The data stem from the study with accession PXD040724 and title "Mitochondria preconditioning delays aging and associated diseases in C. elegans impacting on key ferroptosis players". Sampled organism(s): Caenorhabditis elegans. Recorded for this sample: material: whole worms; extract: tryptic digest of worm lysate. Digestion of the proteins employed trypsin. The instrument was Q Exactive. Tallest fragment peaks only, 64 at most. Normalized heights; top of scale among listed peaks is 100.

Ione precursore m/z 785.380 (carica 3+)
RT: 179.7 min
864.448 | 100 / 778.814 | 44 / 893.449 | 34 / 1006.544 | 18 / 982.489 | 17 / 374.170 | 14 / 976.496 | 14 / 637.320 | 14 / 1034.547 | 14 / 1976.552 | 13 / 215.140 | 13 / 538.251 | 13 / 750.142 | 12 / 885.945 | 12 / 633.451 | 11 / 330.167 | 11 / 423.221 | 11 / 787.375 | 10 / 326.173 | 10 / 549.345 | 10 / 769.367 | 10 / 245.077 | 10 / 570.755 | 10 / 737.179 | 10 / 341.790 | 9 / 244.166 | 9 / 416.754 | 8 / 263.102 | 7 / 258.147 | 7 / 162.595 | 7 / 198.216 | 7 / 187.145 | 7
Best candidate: ELTLDTNPFEC[+57.0215]GIGGLVDFEK
Reliability: 0.90
Elemental formula: C104H160N24O36S; Calculated mass: 2353.1148 Da; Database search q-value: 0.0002; From protein: Dimethylglycine dehydrogenase, mitochondrial (CELE_Y37E3.17, A0A486WWC6); Residues: 708-728; Species: Caenorhabditis elegans; Precursor neutral mass: 2353.118 Da; Order not fixed by the main ion series: E1-N7, P8-C11, G12-I13, G14-L16, F19-K21
Labelled peaks: a2 at 215.140, y2-H2O at 258.147, internal-DF at 263.102, b3-H2O at 326.173, internal-TLD at 330.167, internal-PFE at 374.170, y3 at 423.221, y4 at 538.251, y5 at 637.320, b7-H2O at 769.367, b7 at 787.375, y8 at 864.448, y10 at 1034.547